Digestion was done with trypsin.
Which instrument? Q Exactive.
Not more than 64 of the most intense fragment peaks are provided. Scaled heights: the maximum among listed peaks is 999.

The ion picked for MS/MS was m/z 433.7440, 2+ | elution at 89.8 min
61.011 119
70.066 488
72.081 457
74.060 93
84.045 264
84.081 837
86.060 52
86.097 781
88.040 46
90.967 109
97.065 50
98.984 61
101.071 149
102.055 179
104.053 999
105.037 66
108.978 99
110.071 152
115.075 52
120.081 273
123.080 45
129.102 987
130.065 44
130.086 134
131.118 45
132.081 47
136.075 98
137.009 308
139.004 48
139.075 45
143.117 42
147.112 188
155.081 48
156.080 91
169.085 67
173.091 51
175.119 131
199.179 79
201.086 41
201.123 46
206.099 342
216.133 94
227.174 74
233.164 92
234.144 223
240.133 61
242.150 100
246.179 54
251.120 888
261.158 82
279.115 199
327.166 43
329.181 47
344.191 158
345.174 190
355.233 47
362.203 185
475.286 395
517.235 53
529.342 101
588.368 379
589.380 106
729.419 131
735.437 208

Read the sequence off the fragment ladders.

Precursor m/z 433.7440, charge 2+, neutral mass 865.473 Da.

The y-ion series, read from the C-terminus, with a start of 19.018 (water plus a proton):
y1 147.112: +128.094 = K
y2 234.144: +87.032 = S
y3 362.203: +128.059 = Q
y4 475.286: +113.083 = L/I
y5 588.368: +113.082 = L/I
y6 735.437: +147.069 = F
Going from the last y ion to the whole peptide (MH+): 131.04 = M

Answer: the peptide is MFILQSK, with calculated mass 865.473 Da. The masses do not tell L from I, so that choice is not read from the ladders.

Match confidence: firm
Identified fragments: 147.112 = y1 +K; 234.144 = y2 +S; 362.203 = y3 +Q; 475.286 = y4 +L; 588.368 = y5 +I; 735.437 = y6 +F; 279.115 = b2 +MF; 129.102 = y1-H2O; 130.086 = y1-NH3; 216.133 = y2-H2O; 344.191 = y3-H2O; 345.174 = y3-NH3; 251.120 = a2; 199.179 = int. IL-CO; 227.174 = int. IL; 233.164 = int. FI-CO; 242.150 = int. LQ; 261.158 = int. FI; 329.181 = int. LQS; 355.233 = int. ILQ; 84.045 = imm Q-NH3; 84.081 = imm K-NH3; 86.097 = imm L/I; 101.071 = imm Q; 104.053 = imm M; 120.081 = imm F